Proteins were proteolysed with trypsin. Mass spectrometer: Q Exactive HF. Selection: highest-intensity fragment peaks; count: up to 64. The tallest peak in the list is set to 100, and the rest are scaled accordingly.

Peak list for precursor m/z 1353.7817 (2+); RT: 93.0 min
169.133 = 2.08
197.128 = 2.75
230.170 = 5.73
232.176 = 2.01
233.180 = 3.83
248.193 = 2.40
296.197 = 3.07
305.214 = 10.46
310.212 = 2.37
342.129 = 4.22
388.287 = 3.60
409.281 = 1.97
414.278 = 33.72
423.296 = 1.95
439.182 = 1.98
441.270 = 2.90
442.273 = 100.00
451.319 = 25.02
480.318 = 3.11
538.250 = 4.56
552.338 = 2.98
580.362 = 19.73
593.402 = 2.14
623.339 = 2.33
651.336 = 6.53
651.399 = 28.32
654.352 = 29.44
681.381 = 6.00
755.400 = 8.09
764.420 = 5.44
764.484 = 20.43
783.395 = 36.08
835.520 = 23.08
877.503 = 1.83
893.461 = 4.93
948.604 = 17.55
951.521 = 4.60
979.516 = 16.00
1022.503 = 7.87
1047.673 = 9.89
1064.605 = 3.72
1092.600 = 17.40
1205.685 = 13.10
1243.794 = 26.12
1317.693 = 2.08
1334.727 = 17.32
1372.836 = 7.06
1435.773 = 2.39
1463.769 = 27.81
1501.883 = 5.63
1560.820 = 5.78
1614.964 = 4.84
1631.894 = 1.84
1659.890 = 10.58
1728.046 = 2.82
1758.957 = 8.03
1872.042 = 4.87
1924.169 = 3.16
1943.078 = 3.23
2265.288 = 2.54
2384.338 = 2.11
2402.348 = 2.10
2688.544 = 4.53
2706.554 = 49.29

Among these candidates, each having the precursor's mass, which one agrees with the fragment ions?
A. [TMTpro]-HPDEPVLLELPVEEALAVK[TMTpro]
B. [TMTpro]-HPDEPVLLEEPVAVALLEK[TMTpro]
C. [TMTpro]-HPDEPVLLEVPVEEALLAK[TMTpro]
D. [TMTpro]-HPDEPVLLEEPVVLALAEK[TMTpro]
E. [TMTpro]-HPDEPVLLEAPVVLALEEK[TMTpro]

It's D: [TMTpro]-HPDEPVLLEEPVVLALAEK[TMTpro]. Counting the matched b and y ions gives 15 for A, 20 for B, 16 for C, 27 for D and 16 for E.

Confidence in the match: very high, 99%
Ion assignments: 169.133 -> PV-CO internal, 197.128 -> PV internal, 296.197 -> PVV internal, 305.214 -> cleaved tag, 310.212 -> PVL internal, 342.129 -> PDE internal, 409.281 -> PVVL internal, 414.278 -> a1, 423.296 -> PVLL internal, 439.182 -> PDEP internal, 442.273 -> b1, 451.319 -> y1, 480.318 -> PVVLA internal, 538.250 -> PDEPV internal, 552.338 -> PVLLE internal, 580.362 -> y2, 593.402 -> PVVLAL internal, 651.336 -> PDEPVL internal, 651.399 -> y3, 654.352 -> b3, 681.381 -> PVLLEE internal, 755.400 -> a4, 764.484 -> y4, 783.395 -> b4, 835.520 -> y5, 948.604 -> y6, 951.521 -> a6, 979.516 -> b6, 1047.673 -> y7, 1064.605 -> a7, 1092.600 -> b7, 1205.685 -> b8, 1243.794 -> y9, 1334.727 -> b9, 1372.836 -> y10, 1435.773 -> a10, 1463.769 -> b10, 1501.883 -> y11, 1560.820 -> b11, 1614.964 -> y12, 1631.894 -> a12, 1659.890 -> b12, 1728.046 -> y13, 1758.957 -> b13, 1872.042 -> b14, 1924.169 -> y15, 1943.078 -> b15, 2265.288 -> y18, 2706.554 -> parent